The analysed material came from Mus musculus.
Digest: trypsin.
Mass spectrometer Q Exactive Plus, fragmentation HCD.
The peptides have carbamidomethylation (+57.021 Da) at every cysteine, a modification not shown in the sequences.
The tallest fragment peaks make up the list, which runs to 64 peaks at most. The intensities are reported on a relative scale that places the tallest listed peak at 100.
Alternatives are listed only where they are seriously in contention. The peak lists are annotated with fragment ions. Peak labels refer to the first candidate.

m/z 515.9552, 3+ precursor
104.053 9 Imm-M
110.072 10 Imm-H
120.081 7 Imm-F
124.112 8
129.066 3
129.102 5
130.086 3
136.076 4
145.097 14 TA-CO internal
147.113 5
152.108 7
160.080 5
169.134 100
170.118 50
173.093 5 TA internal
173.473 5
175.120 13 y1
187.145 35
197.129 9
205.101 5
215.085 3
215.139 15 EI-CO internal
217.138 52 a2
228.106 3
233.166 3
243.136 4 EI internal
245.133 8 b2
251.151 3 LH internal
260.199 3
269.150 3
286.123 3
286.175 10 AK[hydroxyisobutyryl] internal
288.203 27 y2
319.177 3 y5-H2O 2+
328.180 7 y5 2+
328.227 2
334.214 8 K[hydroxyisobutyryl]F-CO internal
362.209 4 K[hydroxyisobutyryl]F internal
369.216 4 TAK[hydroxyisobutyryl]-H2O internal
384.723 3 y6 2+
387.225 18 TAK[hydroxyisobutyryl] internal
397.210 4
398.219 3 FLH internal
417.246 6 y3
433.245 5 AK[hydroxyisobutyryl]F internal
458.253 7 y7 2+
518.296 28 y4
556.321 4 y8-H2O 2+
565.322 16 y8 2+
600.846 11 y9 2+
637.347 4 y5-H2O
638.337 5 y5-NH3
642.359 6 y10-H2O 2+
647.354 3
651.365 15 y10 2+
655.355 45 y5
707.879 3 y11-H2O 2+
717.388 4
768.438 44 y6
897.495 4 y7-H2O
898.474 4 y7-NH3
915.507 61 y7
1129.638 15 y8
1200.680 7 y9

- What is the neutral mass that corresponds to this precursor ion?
  By the relation M = (m/z − 1.00728) × 3, M is 1544.844 Da.

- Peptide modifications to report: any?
  Reportable modification: yes; hydroxyisobutyrylation on K5.

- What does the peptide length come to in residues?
  Peptide length = 12 residues.

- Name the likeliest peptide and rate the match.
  {"LMTAK[hydroxyisobutyryl]FLHTEIR": "90%"}

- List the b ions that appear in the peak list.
  b2.